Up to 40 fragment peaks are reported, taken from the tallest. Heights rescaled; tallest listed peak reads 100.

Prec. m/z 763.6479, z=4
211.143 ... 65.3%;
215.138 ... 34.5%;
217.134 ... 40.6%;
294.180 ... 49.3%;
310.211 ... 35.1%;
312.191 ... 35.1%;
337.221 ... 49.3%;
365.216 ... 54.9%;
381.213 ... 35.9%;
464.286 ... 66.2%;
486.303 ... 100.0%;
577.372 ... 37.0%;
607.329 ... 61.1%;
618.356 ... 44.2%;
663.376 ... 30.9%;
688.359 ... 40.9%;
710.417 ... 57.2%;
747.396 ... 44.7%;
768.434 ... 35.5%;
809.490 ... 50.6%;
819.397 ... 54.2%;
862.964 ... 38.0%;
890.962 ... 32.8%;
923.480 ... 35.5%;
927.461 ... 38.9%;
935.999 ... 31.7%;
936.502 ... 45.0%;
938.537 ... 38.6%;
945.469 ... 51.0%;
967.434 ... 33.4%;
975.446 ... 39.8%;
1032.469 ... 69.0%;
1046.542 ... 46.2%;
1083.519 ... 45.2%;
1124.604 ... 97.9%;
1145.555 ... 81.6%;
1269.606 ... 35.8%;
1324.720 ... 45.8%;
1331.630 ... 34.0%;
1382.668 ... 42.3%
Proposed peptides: {"AVFAEDRNELWVSPITVWEVHLLAEK": "90%"}
Modified residues: none | Precursor mass error: -7.9 ppm | Share of listed intensity explained: 27% | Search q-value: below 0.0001 | Taxon: Nitrospira moscoviensis | Measured neutral mass: 3050.562 Da
Fragment matches: 294.18 [internal-PIT-H2O] | 312.19 [internal-PIT] | 710.42 [y6+] | 809.49 [y7+] | 1032.47 [b9+] | 1124.60 [y9+] | 1145.56 [b10+] | 1324.72 [y11+] | 1331.63 [b11+]

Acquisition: The sample was obtained from Nitrospira moscoviensis. Conditions of this sample: run type: fraction series; strain: M-1; genome: NZ_CP011801.1; material: cells; medium: NOB mineral salts medium with nitrite; setting: membrane bioreactor, steady state; extract: soluble protein fraction, high pH reversed-phase fractionated; fraction: high pH fraction 8. Peptides were generated by digestion with trypsin. Acquisition was done on Q Exactive.